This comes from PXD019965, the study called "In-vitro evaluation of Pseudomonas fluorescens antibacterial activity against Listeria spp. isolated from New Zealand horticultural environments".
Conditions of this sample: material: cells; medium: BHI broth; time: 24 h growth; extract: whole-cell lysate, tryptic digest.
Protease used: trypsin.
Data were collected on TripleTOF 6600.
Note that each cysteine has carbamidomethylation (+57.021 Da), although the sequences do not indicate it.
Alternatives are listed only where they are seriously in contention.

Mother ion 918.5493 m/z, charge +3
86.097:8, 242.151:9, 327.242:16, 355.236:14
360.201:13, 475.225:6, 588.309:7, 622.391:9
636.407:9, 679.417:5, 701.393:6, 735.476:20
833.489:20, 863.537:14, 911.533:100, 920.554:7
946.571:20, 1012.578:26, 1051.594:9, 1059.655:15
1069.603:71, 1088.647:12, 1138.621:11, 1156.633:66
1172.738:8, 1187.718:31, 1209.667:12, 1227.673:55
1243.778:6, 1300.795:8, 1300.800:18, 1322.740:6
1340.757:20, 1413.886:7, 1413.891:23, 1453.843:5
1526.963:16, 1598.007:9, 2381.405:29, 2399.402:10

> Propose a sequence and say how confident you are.
ALGIPALVGAGPAVLLLASGTPLLLDGQR - 99%

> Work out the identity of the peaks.
86.097 Imm-L/I, 242.151 b3+, 327.242 a4+, 355.236 b4+, 360.201 y3+, 475.225 y4+, 588.309 y5+, 636.407 b7+, 701.393 y6+, 735.476 b8+, 833.489 y16++, 863.537 b10+, 911.533 y8+, 920.554 b11+, 1012.578 y9+, 1051.594 y10-H2O+, 1069.603 y10+, 1088.647 b13+, 1138.621 y11-H2O+, 1156.633 y11+, 1187.718 b14+, 1209.667 y12-H2O+, 1227.673 y12+, 1300.800 b15+, 1322.740 y13-H2O+, 1340.757 y13+, 1413.886 b16+, 1453.843 y14+, 1526.963 b17+, 1598.007 b18+, 2381.405 y25-H2O+, 2399.402 y25+

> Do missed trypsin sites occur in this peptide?
No missed sites.